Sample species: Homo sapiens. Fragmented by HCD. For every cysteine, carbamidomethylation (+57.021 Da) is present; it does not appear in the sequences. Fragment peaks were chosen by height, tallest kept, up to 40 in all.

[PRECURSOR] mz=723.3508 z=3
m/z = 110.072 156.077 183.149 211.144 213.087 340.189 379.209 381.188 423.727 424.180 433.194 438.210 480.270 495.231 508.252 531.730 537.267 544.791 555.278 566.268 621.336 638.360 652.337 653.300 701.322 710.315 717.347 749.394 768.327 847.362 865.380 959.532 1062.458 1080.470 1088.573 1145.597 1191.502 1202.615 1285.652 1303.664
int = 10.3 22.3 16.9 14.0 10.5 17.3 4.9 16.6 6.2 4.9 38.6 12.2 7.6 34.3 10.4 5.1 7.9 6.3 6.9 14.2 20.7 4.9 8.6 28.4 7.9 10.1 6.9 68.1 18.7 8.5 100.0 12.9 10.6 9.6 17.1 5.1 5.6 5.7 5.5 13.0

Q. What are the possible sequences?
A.
1. GAELHLQPLEGGTPN[+0.9840]SAGGPGAH (high)

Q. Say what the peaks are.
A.
y1 +H 156.077
y4 +PGA 381.188
y5 +G 438.210
y6 +G 495.231
y7 +A 566.268
y8 +S 653.300
y9 +N[+0.9840] 768.327
y10 +P 865.380
y10++ 433.194
y13 +GGT 1080.470
b5 508.252
b6 +L 621.336
b7 +Q 749.394
b8++ +P 423.727
b9 +L 959.532
b9++ 480.270
b10 +E 1088.573
b10++ 544.791
b11 +G 1145.597
b12 +G 1202.615
b13 +T 1303.664
b13++ 652.337
y10-H2O 847.362
y13-H2O 1062.458
y13-H2O++ 531.730
y14-H2O 1191.502
y16-H2O++ 701.322
b13-H2O 1285.652
prec-H2O+++ 717.347
internal PL-CO 183.149
internal PL 211.144
internal PN[+0.9840] 213.087
internal PLE 340.189
internal HLQ 379.209
internal PLEGGT 555.278
imm(H) 110.072

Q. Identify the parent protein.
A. A disintegrin and metalloproteinase with thrombospondin motifs 4 (ADAMTS4, O75173), residues 157 to 179.